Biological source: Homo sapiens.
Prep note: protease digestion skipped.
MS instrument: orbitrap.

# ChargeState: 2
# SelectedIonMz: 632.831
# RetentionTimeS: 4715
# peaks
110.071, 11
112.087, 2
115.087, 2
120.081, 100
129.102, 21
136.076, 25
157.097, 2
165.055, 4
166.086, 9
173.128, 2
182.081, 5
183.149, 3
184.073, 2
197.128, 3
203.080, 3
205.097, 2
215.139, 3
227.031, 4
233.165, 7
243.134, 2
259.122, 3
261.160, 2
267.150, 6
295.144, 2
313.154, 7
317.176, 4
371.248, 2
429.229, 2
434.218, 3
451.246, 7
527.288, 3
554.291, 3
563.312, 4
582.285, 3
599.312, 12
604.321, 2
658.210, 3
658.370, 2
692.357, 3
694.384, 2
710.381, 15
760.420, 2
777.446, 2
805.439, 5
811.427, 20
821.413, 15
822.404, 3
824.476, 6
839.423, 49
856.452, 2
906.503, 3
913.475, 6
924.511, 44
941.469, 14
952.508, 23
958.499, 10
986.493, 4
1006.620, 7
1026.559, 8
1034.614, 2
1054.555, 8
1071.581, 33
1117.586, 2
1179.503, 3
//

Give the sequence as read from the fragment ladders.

Given a precursor m/z of 632.831 and a charge of 2+, the neutral mass equals 1263.647 Da.

y ladder, read from the C-terminal end, beginning with water plus a proton (19.018):
y1 166.086: +147.068 = F
y2 313.154: +147.068 = F
y ion 1117.586: +804.432 = a gap (residues unknown)
Gap from the last y ion to MH+: 147.07 = F

b ions in order from the N-terminus, measured from a proton (1.007):
b2 295.144: +294.137 = possibly F + F
b3 451.246: +156.102 = R
b4 582.285: +131.039 = M
b5 710.381: +128.096 = K
b6 839.423: +129.042 = E
b7 952.508: +113.085 = L/I
From the end of the b ladder to the whole peptide (MH+, less water): 294.14 = possibly F + F

From b 295.144, y 1117.586 and the neutral mass: 147.07 = F

The matched peptide is FFRMKELFF, calculated mass 1263.647 Da. Telling L from I takes more than these masses.

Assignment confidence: very high, 99%
Peak identities: 166.086 [y1], 313.154 [y2], 1117.586 [y8], 295.144 [b2], 451.246 [b3], 582.285 [b4], 710.381 [b5], 839.423 [b6], 952.508 [b7], 434.218 [b3-NH3], 821.413 [b6-H2O], 822.404 [b6-NH3], 267.150 [a2], 554.291 [a4], 811.427 [a6], 924.511 [a7], 215.139 [internal EL-CO], 233.165 [internal LF-CO], 243.134 [internal EL], 261.160 [internal LF], 563.312 [internal FRMK], 112.087 [Imm-R-NH3], 120.081 [Imm-F]